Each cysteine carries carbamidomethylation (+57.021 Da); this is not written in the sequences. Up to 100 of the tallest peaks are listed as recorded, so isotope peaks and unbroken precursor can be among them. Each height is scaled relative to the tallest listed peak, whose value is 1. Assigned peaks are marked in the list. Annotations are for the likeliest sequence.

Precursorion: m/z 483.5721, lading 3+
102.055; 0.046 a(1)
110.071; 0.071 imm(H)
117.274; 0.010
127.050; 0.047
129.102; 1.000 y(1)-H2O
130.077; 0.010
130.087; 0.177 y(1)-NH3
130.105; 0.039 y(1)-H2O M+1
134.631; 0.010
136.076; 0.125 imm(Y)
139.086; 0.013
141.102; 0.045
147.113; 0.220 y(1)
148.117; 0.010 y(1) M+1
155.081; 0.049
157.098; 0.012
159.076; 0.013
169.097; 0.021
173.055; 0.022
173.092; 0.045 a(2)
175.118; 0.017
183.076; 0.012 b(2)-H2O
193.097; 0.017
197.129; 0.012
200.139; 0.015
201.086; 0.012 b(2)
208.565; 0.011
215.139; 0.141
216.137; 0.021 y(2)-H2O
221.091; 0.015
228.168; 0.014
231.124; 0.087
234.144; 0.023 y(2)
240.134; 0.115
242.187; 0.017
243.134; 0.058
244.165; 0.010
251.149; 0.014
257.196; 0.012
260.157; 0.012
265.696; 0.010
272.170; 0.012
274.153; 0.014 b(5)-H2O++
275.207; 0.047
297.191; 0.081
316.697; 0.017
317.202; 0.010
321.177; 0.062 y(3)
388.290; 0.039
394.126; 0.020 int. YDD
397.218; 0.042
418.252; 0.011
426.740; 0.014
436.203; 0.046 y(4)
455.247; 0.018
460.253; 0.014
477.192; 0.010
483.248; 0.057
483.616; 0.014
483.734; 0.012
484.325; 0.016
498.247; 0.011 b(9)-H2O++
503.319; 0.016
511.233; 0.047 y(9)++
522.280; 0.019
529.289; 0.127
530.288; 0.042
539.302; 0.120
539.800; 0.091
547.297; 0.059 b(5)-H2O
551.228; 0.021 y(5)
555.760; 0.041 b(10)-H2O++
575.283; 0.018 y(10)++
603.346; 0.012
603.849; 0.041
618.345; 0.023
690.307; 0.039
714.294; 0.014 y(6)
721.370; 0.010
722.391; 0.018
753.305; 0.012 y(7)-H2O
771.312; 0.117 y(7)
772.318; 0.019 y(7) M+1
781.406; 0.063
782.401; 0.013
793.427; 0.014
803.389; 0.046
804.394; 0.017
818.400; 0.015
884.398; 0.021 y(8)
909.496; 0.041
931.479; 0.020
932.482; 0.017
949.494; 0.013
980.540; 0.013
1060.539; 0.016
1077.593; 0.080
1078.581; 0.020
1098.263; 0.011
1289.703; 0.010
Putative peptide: EAVKHIGYDDSSK (99%)
Chemical formula: C62H97N17O23
Precursor mass error: +0.1 ppm
Cleavages seen: 11 of 12
Species: Homo sapiens
Observed mass: 1447.694 Da
Residues whose order the peaks leave open: E1-A2

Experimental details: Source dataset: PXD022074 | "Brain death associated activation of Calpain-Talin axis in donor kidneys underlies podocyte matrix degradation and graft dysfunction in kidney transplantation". The sample comes from Homo sapiens. Sample details: run type: fraction series; material: kidney cortex biopsy, pooled; fraction: gel slice 14. Peptides were produced with trypsin as the protease. Mass spectrometer: Q Exactive HF.